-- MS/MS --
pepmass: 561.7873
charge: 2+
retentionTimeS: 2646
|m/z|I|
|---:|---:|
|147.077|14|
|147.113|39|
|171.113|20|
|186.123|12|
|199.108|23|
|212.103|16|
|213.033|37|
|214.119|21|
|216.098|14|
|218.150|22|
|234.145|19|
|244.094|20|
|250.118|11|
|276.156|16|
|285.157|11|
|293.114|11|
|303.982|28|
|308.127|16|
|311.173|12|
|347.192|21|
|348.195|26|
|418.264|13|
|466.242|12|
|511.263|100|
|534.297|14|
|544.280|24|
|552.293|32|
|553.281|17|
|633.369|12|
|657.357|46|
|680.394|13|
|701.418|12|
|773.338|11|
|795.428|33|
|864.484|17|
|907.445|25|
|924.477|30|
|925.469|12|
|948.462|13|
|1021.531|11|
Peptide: TPEDYVALSK [0.99]
Mods: none | Elemental formula: C50H79N11O18 | Theoretical neutral mass: 1121.5605 Da | Mass error: -0.4 ppm | Intensity explained: 40% | Cleavages seen: 7 of 9 | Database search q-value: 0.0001 | Neutral mass: 1121.560 Da
Matched peaks: [(147.113, "y1"), (171.113, "a2"), (199.108, "b2"), (234.145, "y2"), (418.264, "y4"), (511.263, "y9++"), (553.281, "precursor-NH3++"), (680.394, "y6"), (795.428, "y7"), (907.445, "y8-NH3"), (924.477, "y8"), (1021.531, "y9")]

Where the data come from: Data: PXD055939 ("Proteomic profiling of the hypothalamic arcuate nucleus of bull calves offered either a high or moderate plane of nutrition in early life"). The sample is from Bos taurus. Experimental condition: material: hypothalamic arcuate nucleus. Cleaved with trypsin. Spectra were recorded on Q Exactive HF using HCD fragmentation.